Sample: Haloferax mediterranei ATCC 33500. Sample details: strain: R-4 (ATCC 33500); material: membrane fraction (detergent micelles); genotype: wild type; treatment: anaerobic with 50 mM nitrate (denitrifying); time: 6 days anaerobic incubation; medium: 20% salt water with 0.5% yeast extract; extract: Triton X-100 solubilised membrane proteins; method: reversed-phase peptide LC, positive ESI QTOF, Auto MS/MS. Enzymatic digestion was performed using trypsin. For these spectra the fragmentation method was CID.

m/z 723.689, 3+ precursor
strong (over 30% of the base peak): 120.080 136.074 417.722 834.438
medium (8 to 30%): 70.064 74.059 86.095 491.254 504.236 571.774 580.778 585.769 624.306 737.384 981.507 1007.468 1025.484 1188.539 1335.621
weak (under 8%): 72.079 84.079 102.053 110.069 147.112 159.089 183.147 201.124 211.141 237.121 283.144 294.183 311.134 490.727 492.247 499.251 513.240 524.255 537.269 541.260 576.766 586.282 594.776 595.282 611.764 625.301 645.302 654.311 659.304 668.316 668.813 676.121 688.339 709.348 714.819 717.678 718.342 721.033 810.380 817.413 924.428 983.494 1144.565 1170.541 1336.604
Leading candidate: LSWHAGGTGGTYFPLSNEFK
Confidence in the match: very high
Other candidates: none close
Modified residues: none; Bond coverage: 13 of 19; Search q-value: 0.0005; Protein: C4-dicarboxylate ABC transporter substrate-binding protein (imp, I3R8S8); Location: 58-77; Protein's organism: Haloferax mediterranei
Peak identities: {"y1 +K": 147.112, "y2 +F": 294.183, "y4 +NE": 537.269, "y5 +S": 624.306, "y6 +L": 737.384, "y7 +P": 834.438, "y7^2": 417.722, "y8 +F": 981.507, "y8^2": 491.254, "y9 +Y": 1144.565, "b2 +LS": 201.124, "b4 +WH": 524.255, "b7 +AGG": 709.348, "b8 +T": 810.380, "b10 +GG": 924.428, "b11 +T": 1025.484, "b11^2": 513.240, "b12 +Y": 1188.539, "b12^2": 594.776, "b13 +F": 1335.621, "b13^2": 668.316, "y7-NH3": 817.413, "b11-H2O": 1007.468, "b11-H2O^2": 504.236, "b12-H2O": 1170.541, "b12-H2O^2": 585.769, "b13-H2O^2": 659.304, "precursor-H2O^3": 717.678, "PLSNE internal": 541.260, "imm P": 70.064, "imm L/I": 86.095, "imm H": 110.069, "imm F": 120.080, "imm Y": 136.074, "b12^2 13C": 595.282, "b13^2 13C": 668.813}